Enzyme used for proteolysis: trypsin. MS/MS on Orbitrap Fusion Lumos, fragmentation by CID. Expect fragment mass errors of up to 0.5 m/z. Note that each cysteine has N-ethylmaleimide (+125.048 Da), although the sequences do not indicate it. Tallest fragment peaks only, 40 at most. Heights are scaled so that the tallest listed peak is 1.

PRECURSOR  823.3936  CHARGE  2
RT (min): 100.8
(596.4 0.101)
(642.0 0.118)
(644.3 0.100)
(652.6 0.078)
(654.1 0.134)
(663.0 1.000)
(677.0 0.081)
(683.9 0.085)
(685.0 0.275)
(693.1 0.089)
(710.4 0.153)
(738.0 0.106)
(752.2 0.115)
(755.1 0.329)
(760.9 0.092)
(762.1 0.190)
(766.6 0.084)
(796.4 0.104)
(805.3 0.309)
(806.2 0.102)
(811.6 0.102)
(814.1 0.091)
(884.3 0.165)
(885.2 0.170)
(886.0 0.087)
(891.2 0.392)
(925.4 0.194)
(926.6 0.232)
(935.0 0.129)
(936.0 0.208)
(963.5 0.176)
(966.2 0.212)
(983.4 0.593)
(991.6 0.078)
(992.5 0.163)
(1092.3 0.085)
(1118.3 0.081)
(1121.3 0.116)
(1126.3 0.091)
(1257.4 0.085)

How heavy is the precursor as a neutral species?
Mass (neutral) 1644.773 Da, computed as (m/z − 1.00728) × 2.

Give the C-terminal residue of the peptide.
Residue: arginine (R).

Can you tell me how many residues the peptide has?
It has 12 residues.

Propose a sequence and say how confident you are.
CLWNIEVPNNYR
Reliability: 0.99

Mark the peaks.
642.0: b4, 652.6: y10++, 663.0: y5, 755.1: b5, 762.1: y6, 814.1: p-H2O++, 884.3: b6, 891.2: y7, 966.2: b7-NH3, 983.4: b7, 1118.3: y9

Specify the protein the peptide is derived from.
Scavenger receptor cysteine-rich domain-containing protein DMBT1 (Dmbt1, Q60997), residues 1659 to 1670.

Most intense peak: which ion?
The ion y5 accounts for m/z 663.0: the last 5 residues (PNNYR), charge 1+.

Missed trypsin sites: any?
No missed cleavages.